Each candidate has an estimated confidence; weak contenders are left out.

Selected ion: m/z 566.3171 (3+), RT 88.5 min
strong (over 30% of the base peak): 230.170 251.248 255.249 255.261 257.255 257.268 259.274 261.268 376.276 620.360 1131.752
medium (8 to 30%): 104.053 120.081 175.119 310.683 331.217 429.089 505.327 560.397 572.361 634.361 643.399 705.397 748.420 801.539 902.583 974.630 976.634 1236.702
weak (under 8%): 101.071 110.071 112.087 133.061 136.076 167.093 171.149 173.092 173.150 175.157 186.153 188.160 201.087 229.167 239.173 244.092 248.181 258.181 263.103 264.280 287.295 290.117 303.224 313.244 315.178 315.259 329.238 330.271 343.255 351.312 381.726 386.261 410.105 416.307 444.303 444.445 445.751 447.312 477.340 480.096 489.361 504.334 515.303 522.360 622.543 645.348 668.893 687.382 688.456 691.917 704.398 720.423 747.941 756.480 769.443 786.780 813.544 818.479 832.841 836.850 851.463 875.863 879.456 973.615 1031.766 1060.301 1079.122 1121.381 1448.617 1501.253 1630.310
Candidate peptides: {"K[TMT6plex]FDQMLAEEK[TMT6plex]": 0.90}
Mods: a TMT 6/10/11-plex tag on K1 and a TMT 6/10/11-plex tag on K10
Mass error: +1.4 ppm
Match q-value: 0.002
Ions assigned:
| m/z | ion |
|---|---|
| 101.071 | imm Q |
| 104.053 | imm M |
| 120.081 | imm F |
| 230.170 | intact tag |
| 310.683 | b3(2+) |
| 330.271 | a1 |
| 376.276 | y1 |
| 477.340 | a2 |
| 505.327 | b2 |
| 620.360 | b3 |
| 634.361 | y3 |
| 687.382 | y4-H2O |
| 705.397 | y4 |
| 720.423 | a4 |
| 748.420 | b4 |
| 818.479 | y5 |
| 851.463 | a5 |
| 879.456 | b5 |

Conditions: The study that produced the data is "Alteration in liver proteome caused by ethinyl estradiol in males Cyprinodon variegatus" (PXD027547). Sample source (organism): Cyprinodon variegatus. Recorded for this sample: run type: fraction series; material: liver; sex: male; TMT mix: 5 ethinyl estradiol 100 ng/L pools and 5 solvent control (DMSO) pools; time: 7 days exposure. Digestion: trypsin. Run on LTQ Orbitrap Elite.